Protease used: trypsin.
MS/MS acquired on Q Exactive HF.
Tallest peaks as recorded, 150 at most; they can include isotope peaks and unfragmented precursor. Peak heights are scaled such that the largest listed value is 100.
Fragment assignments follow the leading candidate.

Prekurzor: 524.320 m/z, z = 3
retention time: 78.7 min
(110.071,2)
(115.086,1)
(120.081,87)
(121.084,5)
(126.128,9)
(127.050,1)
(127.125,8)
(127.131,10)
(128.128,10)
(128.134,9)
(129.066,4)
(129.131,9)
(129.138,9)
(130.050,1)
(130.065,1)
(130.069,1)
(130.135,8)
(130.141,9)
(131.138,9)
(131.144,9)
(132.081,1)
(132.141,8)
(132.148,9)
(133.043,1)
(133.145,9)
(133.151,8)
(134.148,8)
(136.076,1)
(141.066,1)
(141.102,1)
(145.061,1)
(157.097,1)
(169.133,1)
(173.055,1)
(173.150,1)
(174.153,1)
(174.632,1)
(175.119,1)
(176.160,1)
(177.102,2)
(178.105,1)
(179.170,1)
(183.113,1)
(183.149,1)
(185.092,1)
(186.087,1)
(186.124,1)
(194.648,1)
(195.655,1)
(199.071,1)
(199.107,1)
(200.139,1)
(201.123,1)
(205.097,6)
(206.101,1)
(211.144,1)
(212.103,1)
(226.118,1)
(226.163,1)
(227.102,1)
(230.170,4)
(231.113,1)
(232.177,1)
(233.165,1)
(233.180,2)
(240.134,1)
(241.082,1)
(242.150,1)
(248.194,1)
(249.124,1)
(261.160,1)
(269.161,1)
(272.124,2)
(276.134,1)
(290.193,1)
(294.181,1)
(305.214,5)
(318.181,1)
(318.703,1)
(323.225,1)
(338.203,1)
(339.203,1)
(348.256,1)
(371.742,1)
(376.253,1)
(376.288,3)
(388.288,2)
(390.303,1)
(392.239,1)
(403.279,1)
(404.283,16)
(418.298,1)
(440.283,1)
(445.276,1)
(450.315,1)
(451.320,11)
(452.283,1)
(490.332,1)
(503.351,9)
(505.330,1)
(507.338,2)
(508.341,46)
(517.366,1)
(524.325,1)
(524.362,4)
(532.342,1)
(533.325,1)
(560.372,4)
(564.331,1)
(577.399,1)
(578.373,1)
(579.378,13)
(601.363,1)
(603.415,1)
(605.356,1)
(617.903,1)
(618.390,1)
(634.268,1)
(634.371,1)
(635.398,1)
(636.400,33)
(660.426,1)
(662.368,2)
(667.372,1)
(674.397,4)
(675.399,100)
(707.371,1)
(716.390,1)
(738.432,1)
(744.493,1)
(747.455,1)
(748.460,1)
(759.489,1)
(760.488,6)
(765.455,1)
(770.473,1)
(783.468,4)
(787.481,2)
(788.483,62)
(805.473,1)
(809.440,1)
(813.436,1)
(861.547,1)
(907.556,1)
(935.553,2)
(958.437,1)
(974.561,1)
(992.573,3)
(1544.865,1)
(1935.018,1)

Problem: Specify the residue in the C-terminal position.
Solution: Lysine, symbol K.

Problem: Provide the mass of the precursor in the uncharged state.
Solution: 1569.938 Da [(m/z − 1.00728) × 3].

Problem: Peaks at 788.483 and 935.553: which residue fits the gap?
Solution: Delta = 147.070; match: phenylalanine (F) (residue mass 147.068).

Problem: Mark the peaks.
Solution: 120.08 -> imm F, 121.08 -> imm F+i, 126.13 -> tag reporter, 127.13 -> tag reporter, 127.13 -> tag reporter, 128.13 -> tag reporter, 128.13 -> tag reporter, 129.07 -> internal GA, 129.13 -> tag reporter, 129.14 -> tag reporter, 130.14 -> tag reporter, 130.14 -> tag reporter, 131.14 -> tag reporter, 131.14 -> tag reporter, 132.14 -> tag reporter, 132.15 -> tag reporter, 133.15 -> tag reporter, 133.15 -> tag reporter, 134.15 -> tag reporter, 145.06 -> internal GD-28, 157.10 -> internal VG, 173.06 -> internal GD, 177.10 -> internal FG-28, 178.11 -> internal FG-28+i, 186.09 -> internal GAG, 205.10 -> internal FG, 206.10 -> internal FG+i, 226.16 -> y1^2, 233.17 -> internal LF-28, 261.16 -> internal LF, 272.12 -> internal VGD, 276.13 -> internal FGA, 290.19 -> y3^2, 305.21 -> intact tag, 318.18 -> internal LFG, 318.70 -> y4^2, 376.29 -> a1, 392.24 -> y5^2, 404.28 -> b1, 451.32 -> y1, 490.33 -> y2-18, 503.35 -> b2, 508.34 -> y2, 560.37 -> b3, 579.38 -> y3, 618.39 -> y4-18, 636.40 -> y4, 675.40 -> b4, 760.49 -> a5, 770.47 -> b5-18, 783.47 -> y5, 788.48 -> b5, 907.56 -> a6, 935.55 -> b6, 974.56 -> b7-18, 992.57 -> b7

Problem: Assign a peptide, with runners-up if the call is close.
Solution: (+304.21)-VVGDLFGAGK(+304.21)
Estimated probability: 99%

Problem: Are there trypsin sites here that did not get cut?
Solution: No, none.